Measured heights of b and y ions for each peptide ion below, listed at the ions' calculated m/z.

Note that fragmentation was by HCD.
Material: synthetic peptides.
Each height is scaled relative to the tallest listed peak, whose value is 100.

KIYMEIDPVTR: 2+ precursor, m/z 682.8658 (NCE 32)
175.12 6 y1
242.19 8 b2
276.17 2 y2
405.25 5 b3
472.29 100 y4
536.29 2 b4
587.31 8 y5
665.33 3 b5
700.40 13 y6
778.42 2 b6
829.44 20 y7
893.44 9 b7
960.48 24 y8
1123.55 61 y9
1236.63 14 y10

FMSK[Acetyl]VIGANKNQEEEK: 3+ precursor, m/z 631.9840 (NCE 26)
147.11 2 y1
276.16 2 y2
279.12 7 b2
366.15 1 b3
545.26 1 y9²⁺
573.77 8 y10²⁺
630.31 13 y11²⁺
635.32 2 b5
679.85 15 y12²⁺
764.90 9 y13²⁺
776.34 2 y6
808.42 100 y14²⁺
873.94 17 y15²⁺
1018.48 1 y8
1146.54 4 y10
1259.62 3 y11

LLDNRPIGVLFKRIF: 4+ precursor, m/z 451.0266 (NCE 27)
166.09 6 y1
227.18 6 b2
355.72 6 y5²⁺
412.26 9 y6²⁺
435.27 3 y3
487.30 31 y12³⁺
490.31 2 y8²⁺
525.64 100 y13³⁺
563.34 93 y14³⁺
595.38 2 y10²⁺
710.43 17 y5
730.45 3 y12²⁺
787.96 4 y13²⁺
823.52 8 y6
978.57 2 b9
979.61 2 y8

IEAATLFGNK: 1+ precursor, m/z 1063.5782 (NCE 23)
261.16 4 y2
318.18 23 y3
465.25 100 y4
486.26 20 b5
578.33 41 y5
599.34 43 b6
679.38 41 y6
746.41 41 b7
750.41 20 y7
803.43 20 b8
821.45 64 y8
917.47 19 b9
950.49 4 y9

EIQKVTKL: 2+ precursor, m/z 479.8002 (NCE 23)
132.10 20 y1
243.13 35 b2
260.20 25 y2
358.74 25 y6²⁺
361.24 25 y3
371.19 10 b3
414.25 55 b7²⁺
415.28 25 y7²⁺
460.31 30 y4
588.41 50 y5
598.36 20 b5
699.40 35 b6
716.47 100 y6
827.50 25 b7

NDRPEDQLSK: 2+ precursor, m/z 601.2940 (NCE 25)
147.11 26 y1
230.08 2 b2
234.14 64 y2
347.23 12 y3
386.18 21 b3
428.18 13 b7²⁺
475.29 82 y4
484.73 13 b8²⁺
486.76 100 y8²⁺
528.24 15 b9²⁺
544.27 6 y9²⁺
590.31 10 y5
612.27 16 b5
727.30 98 b6
816.41 20 y7
855.36 34 b7
968.44 68 b8
1055.48 48 b9

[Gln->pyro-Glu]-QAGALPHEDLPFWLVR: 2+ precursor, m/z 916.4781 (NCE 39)
175.12 43 y1
183.08 9 b2
240.10 9 b3
274.19 12 y2
311.14 85 b4
387.27 14 y3
424.22 9 b5
573.35 12 y4
656.35 30 y10²⁺
658.33 7 b7
704.87 8 y11²⁺
720.42 7 y5
787.37 3 b8
817.47 86 y6
902.40 12 b9
930.56 100 y7
1015.48 9 b10
1045.58 47 y8
1112.54 1 b11
1174.63 67 y9
1259.61 4 b12
1311.68 24 y10
1408.74 60 y11
1521.82 1 y12